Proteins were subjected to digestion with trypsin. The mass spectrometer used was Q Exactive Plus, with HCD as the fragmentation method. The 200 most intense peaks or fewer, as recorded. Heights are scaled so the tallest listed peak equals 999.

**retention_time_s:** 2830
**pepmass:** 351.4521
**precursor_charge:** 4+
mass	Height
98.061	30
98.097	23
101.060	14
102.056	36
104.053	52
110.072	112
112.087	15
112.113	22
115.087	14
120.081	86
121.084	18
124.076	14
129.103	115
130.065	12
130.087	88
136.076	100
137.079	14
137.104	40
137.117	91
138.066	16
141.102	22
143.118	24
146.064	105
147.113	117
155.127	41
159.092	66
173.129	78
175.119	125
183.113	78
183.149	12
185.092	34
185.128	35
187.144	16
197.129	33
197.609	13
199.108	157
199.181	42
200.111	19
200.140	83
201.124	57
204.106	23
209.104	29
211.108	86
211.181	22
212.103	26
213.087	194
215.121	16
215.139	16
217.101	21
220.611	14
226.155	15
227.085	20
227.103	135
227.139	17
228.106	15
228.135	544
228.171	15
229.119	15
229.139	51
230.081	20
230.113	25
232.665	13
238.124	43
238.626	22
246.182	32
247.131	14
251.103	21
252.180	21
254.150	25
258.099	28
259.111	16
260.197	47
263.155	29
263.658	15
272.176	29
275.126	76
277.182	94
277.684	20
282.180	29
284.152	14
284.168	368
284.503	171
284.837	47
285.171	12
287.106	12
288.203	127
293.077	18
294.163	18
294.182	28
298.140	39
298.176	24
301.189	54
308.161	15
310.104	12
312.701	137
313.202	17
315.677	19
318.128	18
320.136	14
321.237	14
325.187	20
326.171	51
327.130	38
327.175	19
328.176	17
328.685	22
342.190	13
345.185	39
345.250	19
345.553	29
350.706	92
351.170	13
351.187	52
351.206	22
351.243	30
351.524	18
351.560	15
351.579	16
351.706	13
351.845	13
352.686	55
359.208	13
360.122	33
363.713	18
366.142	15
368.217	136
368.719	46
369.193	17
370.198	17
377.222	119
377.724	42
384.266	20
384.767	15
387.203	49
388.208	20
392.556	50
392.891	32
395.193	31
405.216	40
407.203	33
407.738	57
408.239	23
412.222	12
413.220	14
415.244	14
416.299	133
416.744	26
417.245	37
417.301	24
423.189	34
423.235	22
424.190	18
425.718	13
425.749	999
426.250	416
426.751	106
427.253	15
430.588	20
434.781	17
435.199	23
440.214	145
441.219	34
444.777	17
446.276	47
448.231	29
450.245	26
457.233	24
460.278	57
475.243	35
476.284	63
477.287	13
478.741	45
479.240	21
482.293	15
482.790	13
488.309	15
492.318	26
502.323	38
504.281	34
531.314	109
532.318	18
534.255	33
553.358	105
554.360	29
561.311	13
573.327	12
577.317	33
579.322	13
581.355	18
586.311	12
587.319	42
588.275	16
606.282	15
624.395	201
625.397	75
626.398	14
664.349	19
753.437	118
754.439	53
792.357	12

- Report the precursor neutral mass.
  (m/z − 1.00728) × 4 = 1401.779 Da.

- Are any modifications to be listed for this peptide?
  The answer is no.

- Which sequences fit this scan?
  INPDIPEAHKLR (confident, 99%)

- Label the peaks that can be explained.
  425.75 y7^2
228.14 b2
426.25 y7^2 iso1
284.17 y7^3
624.40 y5
213.09 int(PD)
284.50 y7^3 iso1
199.11 int(PE-CO)
440.21 b4
312.70 y5^2
368.22 y6-H2O^2
227.10 int(PE)
416.30 y3
288.20 y2
175.12 y1
377.22 y6^2
753.44 y6
110.07 immonium H
426.75 y7^2 iso2
553.36 y4
277.18 y4^2
211.11 b2-NH3
200.14 a2
625.40 y5 iso1
201.12 int(DI-CO)
754.44 y6 iso1
326.17 int(PDI)
229.14 b2 iso1
392.56 y10^3
284.84 y7^3 iso2
368.72 y6-H2O^2 iso1
377.72 y6^2 iso1
298.14 int(PEA)
327.13 int(NPD)
102.06 immonium E
441.22 b4 iso1
185.09 int(PD-CO)
423.19 b4-NH3
392.89 y10^3 iso1
554.36 y4 iso1
209.10 int(AH)
212.10 int(NP)
416.74 y7-H2O^2
417.30 y3 iso1
435.20 int(PEAH)
277.68 y4^2 iso1
325.19 b3
327.18 int(PDI) iso1
200.11 int(PE-CO) iso1
424.19 b4-NH3 iso1
313.20 y5^2 iso1
427.25 y7^2 iso3
229.12 int(DI)
228.11 int(PE) iso1
482.29 y8^2
112.09 immonium R-NH3
308.16 b3-NH3
626.40 y5 iso2
482.79 y8^2 iso1
579.32 y10-H2O^2
285.17 y7^3 iso3
412.22 a4

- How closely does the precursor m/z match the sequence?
  Referenced to the computed m/z of 351.4505, the error is +4.6 ppm.

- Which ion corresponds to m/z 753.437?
  That's y6 at m/z 753.437, in other words the last 6 residues (EAHKLR), charge 1+.

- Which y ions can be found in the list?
  y1, y2, y3, y4, y5, y6, y7, y8 and y10.

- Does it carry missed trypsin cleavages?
  Uncut after K10; total 1.